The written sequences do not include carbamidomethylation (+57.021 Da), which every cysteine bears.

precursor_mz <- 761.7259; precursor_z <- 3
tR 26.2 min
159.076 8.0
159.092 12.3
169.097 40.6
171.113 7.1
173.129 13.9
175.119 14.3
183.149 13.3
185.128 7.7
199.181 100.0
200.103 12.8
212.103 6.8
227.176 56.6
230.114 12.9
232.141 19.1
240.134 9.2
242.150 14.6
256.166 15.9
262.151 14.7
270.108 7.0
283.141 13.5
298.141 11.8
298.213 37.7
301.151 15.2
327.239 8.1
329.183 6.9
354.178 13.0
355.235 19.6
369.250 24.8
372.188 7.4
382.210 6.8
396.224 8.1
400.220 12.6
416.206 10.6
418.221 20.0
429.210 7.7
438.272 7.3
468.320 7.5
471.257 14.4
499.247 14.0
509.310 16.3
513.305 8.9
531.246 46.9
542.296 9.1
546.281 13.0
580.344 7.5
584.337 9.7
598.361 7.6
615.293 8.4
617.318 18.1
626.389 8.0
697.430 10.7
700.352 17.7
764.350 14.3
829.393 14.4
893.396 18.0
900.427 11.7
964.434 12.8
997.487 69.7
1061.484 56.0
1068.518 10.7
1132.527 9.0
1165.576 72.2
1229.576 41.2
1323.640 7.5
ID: IIAAVSAAAQGTPAPAEM(ox)AQWGR
How sure: firm, 99%
Monoisotopic mass: 2282.1478 Da | Precursor mass error: +3.6 ppm | Bond coverage: 17 of 22 | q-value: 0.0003 | Observed mass: 2282.156 Da
Matched peaks: 159.076 int(SA); 159.092 W immonium; 169.097 int(PA); 171.113 int(AV); 175.119 y1; 185.128 int(IA); 199.181 a2; 200.103 int(AQ); 212.103 int(SAA-H2O); 227.176 b2; 230.114 int(SAA); 232.141 y2; 240.134 int(APA); 242.150 int(AAV); 256.166 int(IAA); 298.141 int(PAE); 298.213 b3; 301.151 int(SAAA); 329.183 int(AAVS); 355.235 int(IAAV); 369.250 b4; 418.221 y3; 468.320 b5; 499.247 y9-CH4SO(2+); 531.246 y9(2+); 546.281 y4; 615.293 y11(2+); 617.318 y5; 626.389 b7; 697.430 b8; 700.352 y6-CH4SO; 764.350 y6; 829.393 y16(2+); 893.396 y7; 964.434 y8; 997.487 y9-CH4SO; 1061.484 y9; 1068.518 y10-CH4SO; 1132.527 y10; 1165.576 y11-CH4SO; 1229.576 y11; 1323.640 y13-CH4SO

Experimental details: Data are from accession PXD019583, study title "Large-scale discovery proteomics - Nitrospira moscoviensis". The sample derives from Nitrospira moscoviensis. Sample conditions: strain: M-1; genome: NZ_CP011801.1; material: cells; medium: NOB mineral salts medium with nitrite; setting: membrane bioreactor, steady state; extract: membrane protein fraction (DDM solubilised). The sample was digested using trypsin. Acquisition instrument: Q Exactive.